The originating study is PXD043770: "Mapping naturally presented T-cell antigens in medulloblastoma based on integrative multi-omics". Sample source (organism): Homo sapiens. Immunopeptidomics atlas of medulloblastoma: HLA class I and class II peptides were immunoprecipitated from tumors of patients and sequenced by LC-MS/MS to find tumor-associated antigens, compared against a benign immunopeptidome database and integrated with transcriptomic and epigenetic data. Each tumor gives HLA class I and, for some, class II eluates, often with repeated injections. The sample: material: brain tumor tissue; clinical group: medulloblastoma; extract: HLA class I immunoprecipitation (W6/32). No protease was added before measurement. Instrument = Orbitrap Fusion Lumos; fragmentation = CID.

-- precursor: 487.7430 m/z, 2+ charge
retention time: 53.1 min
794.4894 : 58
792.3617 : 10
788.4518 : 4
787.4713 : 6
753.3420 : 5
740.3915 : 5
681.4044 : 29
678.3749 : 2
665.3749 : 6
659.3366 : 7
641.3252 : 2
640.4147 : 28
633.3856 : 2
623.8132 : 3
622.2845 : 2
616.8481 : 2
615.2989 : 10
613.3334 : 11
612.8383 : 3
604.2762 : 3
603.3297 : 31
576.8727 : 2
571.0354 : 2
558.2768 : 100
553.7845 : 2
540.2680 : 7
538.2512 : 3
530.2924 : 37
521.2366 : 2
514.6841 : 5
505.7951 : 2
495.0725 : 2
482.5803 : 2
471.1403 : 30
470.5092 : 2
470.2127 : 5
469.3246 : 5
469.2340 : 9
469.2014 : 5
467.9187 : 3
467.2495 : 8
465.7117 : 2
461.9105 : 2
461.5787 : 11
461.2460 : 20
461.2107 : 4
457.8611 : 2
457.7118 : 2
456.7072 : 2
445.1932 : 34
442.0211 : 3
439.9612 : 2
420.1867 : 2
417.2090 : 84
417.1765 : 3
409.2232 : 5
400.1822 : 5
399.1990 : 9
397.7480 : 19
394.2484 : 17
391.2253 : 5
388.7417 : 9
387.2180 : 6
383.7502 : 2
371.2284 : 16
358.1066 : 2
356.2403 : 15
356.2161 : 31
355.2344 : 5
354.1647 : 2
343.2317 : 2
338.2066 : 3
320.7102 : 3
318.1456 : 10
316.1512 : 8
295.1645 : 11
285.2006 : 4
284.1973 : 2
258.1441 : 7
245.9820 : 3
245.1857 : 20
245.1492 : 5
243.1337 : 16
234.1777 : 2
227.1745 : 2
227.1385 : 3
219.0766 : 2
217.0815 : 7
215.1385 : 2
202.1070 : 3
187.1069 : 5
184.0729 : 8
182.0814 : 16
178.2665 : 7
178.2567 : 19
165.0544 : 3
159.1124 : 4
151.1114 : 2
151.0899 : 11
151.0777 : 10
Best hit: SEVELGGNGL
How sure: 0.99
Elemental formula: C40H67N11O17
Theoretical neutral mass: 973.4716 Da
Mass error: -0.2 ppm
Explained intensity: 31%
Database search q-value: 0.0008
Organism: Homo sapiens
Measured neutral mass: 973.471 Da
Order not fixed by the main ion series: S1-E2, G7-L10
Labelled peaks:
ion	m/z
b2	217.0815
b3	316.1512
y5-NH3	400.1822
y5	417.2090
b4	445.1932
y6	530.2924
b5-H2O	540.2680
b5	558.2768
b6	615.2989
y7-H2O	641.3252
y7	659.3366
y8-H2O	740.3915